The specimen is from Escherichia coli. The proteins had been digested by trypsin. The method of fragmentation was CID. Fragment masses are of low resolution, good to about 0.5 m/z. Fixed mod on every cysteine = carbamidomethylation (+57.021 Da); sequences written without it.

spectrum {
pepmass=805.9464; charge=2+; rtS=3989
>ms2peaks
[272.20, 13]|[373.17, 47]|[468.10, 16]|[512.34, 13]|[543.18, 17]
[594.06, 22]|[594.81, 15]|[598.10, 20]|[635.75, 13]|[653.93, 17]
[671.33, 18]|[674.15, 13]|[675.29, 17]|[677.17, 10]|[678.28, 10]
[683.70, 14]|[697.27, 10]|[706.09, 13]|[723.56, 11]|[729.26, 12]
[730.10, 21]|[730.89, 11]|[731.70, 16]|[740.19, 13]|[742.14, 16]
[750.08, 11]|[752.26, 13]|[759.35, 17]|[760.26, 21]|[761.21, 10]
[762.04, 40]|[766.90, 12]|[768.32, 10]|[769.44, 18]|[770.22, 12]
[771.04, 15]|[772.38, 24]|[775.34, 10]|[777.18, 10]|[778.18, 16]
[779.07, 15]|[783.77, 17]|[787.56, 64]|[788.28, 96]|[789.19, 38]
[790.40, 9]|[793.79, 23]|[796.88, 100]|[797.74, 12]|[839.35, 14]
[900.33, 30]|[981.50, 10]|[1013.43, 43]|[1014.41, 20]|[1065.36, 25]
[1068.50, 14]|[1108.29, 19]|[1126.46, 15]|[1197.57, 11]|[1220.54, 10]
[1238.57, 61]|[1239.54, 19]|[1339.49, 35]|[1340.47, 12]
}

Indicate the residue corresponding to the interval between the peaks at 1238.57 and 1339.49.
The spacing comes out at 100.92. That corresponds to threonine (T), residue mass 101.05.

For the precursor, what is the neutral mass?
Computed: 1609.878 Da. Method: (m/z − 1.00728) × 2.

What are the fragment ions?
272.20 [y2], 373.17 [y3], 543.18 [y5], 671.33 [y6], 772.38 [y7], 900.33 [y8], 1013.43 [y9], 1126.46 [y10], 1197.57 [y11], 598.10 [b6], 839.35 [b8], 1068.50 [b10], 1238.57 [b12], 1339.49 [b13], 468.10 [b5-NH3], 1220.54 [b12-H2O], 796.88 [precursor-H2O++], 1014.41 [y9 iso1], 1239.54 [b12 iso1], 1340.47 [b13 iso1]

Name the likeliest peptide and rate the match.
QGEVAILQTQGLTPR
P(correct): 99%